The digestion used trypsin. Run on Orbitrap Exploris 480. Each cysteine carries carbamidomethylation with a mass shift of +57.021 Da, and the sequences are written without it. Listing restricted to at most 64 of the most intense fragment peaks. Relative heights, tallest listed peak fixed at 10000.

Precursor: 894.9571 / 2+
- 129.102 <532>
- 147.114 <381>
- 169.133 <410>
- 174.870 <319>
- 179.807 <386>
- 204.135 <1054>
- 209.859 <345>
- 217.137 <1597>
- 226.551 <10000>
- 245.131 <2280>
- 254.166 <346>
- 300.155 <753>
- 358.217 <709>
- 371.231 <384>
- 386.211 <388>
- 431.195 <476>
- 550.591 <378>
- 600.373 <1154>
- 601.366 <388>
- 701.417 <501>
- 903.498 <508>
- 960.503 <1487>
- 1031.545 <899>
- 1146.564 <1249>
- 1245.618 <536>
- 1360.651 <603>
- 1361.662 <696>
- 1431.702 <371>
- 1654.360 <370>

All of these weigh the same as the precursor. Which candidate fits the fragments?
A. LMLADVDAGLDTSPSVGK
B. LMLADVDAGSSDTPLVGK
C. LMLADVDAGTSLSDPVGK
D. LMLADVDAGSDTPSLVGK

D, peptide LMLADVDAGSDTPSLVGK.

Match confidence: 99%
Peak assignments: y1 = 147.114, y2 = 204.135, y6 = 600.373, y7 = 701.417, y10 = 960.503, y11 = 1031.545, y12 = 1146.564, y13 = 1245.618, y14 = 1360.651, y15 = 1431.702, b2 = 245.131, b3 = 358.217, y1-H2O = 129.102, a2 = 217.137, internal LAD = 300.155, internal MLAD = 431.195, y14 isotope = 1361.662